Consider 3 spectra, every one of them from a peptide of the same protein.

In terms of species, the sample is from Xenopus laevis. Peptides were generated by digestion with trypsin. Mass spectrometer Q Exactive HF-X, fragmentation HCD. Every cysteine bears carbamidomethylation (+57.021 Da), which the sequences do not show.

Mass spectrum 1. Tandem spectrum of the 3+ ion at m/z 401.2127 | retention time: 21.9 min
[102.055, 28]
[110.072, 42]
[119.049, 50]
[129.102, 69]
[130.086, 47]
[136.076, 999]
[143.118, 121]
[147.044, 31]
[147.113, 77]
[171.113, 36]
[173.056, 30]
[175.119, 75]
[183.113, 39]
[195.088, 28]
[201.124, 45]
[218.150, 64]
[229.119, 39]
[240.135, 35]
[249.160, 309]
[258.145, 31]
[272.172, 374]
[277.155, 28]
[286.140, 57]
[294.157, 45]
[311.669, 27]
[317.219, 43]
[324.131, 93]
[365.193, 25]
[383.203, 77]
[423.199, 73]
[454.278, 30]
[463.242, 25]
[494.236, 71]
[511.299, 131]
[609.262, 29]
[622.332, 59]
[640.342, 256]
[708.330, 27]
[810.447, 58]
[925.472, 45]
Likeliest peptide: YLDGIEGHVAK
P(correct): 0.99
Ions assigned: imm(E) (102.055), imm(H) (110.072), y(1)-H2O (129.102), y(1)-NH3 (130.086), imm(Y) (136.076), int GI-CO (143.118), y(1) (147.113), int GI (171.113), int DG (173.056), int GH (195.088), y(2)-NH3 (201.124), y(2) (218.150), int LD (229.119), a(2) (249.160), b(2) (277.155), int LDG (286.140), int GHV (294.157), y(6)-H2O++ (311.669), y(3) (317.219), int EGH (324.131), int GHVA (365.193), int EGHV (423.199), y(4) (454.278), y(9)++ (463.242), y(5) (511.299), y(6)-H2O (622.332), y(6) (640.342), y(8) (810.447), y(9) (925.472)

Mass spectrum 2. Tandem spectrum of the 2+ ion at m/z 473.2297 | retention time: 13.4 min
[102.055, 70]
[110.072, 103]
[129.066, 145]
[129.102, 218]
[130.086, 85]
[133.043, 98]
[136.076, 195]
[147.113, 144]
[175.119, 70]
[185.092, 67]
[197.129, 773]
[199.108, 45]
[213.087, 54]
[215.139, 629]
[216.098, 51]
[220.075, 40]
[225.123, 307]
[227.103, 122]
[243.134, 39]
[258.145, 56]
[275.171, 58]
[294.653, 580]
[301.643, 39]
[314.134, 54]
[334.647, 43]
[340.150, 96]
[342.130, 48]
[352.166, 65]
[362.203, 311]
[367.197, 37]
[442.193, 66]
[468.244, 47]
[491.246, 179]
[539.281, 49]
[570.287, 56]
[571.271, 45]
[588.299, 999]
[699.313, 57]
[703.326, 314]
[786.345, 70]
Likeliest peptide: EIDPESQK
P(correct): 0.99
Ions assigned: a(1) (102.055), y(1)-H2O (129.102), y(1)-NH3 (130.086), y(1) (147.113), int DP-CO (185.092), int PE-CO (199.108), int DP (213.087), a(2) (215.139), int SQ (216.098), b(2)-H2O (225.123), int PE (227.103), b(2) (243.134), y(2)-NH3 (258.145), y(2) (275.171), y(5)++ (294.653), int PES (314.134), b(3)-H2O (340.150), int DPE (342.130), y(6)++ (352.166), y(3) (362.203), int PESQ (442.193), y(4) (491.246), y(5)-H2O (570.287), y(5)-NH3 (571.271), y(5) (588.299), y(6) (703.326)

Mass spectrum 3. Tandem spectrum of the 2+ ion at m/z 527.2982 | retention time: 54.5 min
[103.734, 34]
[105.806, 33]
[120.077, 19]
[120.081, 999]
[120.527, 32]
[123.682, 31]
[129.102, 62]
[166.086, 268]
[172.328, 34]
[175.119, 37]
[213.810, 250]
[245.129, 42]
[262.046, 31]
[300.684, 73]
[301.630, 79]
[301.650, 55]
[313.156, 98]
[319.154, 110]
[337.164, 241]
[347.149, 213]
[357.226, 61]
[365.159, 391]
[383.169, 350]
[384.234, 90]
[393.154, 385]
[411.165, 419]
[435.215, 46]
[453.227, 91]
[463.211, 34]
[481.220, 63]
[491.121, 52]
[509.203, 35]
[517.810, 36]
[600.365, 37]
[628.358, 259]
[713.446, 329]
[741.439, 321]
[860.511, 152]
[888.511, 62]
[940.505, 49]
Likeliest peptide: INRPFIFF
P(correct): 0.98
Ions assigned: imm(F) (120.081), y(1) (166.086), y(2) (313.156), b(3) (384.234), a(5) (600.365), b(5) (628.358), a(6) (713.446), b(6) (741.439), a(7) (860.511), b(7) (888.511), y(7) (940.505)

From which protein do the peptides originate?
Alpha-2-antiplasmin isoform X1 (serpinf2.L, A0A1L8HD88).

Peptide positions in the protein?
EIDPESQK (229-236), YLDGIEGHVAK (412-422), INRPFIFF (543-550).

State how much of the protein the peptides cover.
Coverage: 27 of 591 residues, 5%.